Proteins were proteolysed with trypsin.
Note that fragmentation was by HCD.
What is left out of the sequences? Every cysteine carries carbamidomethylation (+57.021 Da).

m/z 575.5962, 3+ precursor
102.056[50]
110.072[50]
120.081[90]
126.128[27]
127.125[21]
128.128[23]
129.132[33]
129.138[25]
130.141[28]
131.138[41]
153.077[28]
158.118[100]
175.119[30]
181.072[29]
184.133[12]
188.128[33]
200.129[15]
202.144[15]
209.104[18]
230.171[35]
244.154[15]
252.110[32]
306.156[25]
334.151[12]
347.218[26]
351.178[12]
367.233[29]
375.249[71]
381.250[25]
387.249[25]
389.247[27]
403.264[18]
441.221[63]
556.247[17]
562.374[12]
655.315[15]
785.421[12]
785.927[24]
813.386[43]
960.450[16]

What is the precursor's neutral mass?
It is 1723.767 Da, since (m/z − 1.00728) × 3 gives that value.

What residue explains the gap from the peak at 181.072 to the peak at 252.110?
They sit 71.038 apart, and that matches alanine (A) (residue mass 71.037).

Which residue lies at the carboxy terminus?
Arginine, R.

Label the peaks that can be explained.
102.056 [imm. E], 110.072 [imm. H], 120.081 [imm. F], 153.077 [a1], 175.119 [y1], 181.072 [b1], 252.110 [b2], 351.178 [b3], 441.221 [y3], 556.247 [y4], 655.315 [y5], 813.386 [y7], 960.450 [y8]

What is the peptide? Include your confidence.
(carb)-HAVGNNEFGTVDHER
How sure: confident, 99%

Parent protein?
[Pyruvate dehydrogenase [acetyl-transferring]]-phosphatase 1, mitochondrial (PDP1, Q9P0J1), residues 485 to 499.